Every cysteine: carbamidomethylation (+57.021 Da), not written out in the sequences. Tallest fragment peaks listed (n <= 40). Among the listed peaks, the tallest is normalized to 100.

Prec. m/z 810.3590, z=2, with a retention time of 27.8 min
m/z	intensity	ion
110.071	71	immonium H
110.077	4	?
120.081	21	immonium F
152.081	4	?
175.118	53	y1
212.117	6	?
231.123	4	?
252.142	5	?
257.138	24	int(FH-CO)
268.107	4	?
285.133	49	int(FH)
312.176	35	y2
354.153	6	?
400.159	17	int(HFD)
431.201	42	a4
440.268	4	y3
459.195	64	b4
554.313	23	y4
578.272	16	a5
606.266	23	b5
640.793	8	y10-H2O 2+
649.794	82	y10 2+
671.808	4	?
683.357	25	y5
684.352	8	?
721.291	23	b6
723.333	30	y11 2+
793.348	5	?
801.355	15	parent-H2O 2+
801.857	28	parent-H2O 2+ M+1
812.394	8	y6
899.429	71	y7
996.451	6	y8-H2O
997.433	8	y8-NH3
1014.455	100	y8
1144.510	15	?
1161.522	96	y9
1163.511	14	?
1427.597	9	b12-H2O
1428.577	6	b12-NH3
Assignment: SSFHFDSEENKHR
Match confidence: near certain
Close rivals: none close
Chemical formula: C69H98N22O24
Calculated mass: 1618.7124 Da
Mass error: -5.5 ppm
Matched intensity: 92%
Bond coverage: 11 of 12
Protein match: Transmembrane 4 L6 family member 20 (TM4SF20, Q53R12)
Protein positions: 173-185
Protein's organism: Homo sapiens
Neutral mass: 1618.703 Da
Stretches of unproven order: none

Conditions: Origin (species): Homo sapiens. Fragmentation type: HCD.